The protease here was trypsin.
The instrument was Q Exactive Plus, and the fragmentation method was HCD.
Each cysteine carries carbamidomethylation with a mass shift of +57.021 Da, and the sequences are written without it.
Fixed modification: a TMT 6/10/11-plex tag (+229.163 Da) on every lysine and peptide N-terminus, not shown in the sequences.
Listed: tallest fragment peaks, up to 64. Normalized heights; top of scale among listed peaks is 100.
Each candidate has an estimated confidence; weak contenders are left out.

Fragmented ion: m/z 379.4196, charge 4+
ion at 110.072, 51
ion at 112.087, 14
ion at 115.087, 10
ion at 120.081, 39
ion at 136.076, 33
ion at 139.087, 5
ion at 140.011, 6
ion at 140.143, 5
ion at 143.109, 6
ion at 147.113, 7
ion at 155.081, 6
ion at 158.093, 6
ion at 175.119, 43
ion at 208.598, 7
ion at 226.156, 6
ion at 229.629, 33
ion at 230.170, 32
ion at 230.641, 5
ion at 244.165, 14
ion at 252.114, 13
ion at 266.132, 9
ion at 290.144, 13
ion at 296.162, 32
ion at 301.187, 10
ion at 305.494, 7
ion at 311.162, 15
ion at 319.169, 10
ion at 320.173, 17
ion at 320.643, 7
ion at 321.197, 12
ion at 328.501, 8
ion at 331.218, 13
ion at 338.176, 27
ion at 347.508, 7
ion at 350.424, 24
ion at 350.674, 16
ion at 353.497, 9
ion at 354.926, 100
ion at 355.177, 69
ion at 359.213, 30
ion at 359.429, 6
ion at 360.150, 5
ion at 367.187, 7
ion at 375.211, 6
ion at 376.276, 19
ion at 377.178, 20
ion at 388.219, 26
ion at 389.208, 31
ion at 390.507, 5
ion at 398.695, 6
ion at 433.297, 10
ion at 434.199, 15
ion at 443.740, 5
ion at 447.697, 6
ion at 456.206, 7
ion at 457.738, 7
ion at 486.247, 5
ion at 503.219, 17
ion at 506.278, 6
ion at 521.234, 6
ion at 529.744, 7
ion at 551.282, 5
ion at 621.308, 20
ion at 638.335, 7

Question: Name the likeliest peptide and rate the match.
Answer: EFDRHS[+79.9663]GSDR
Assignment confidence: 0.98

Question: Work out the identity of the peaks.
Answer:
110.07 → H immonium
112.09 → R-NH3 immonium
120.08 → F immonium
158.09 → y1-NH3
175.12 → y1
208.60 → y4-H2O(2+)
230.17 → tag ion
252.11 → y5-H3PO4(2+)
290.14 → y2
305.49 → b5(3+)
320.64 → y6-H3PO4(2+)
331.22 → a1
354.93 → precursor-H3PO4(4+)
355.18 → precursor-H3PO4(4+) M+1
359.21 → b1
360.15 → y3-NH3
377.18 → y3
389.21 → b4(2+)
398.70 → y7-H3PO4(2+)
434.20 → y4
456.21 → y8-H3PO4(2+)
457.74 → b5(2+)
503.22 → y5-H3PO4
506.28 → b2
529.74 → y9-H3PO4(2+)
621.31 → b3

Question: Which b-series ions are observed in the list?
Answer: b1, b2, b3, b4 and b5.

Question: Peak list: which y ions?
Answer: y1, y2, y3 and y4.

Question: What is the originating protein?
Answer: SERPINE1 mRNA-binding protein 1 (Serbp1, Q9CY58), residues 192 to 201.

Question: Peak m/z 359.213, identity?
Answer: For m/z 359.213, the assignment is b1: the first residue (E), charge 1+.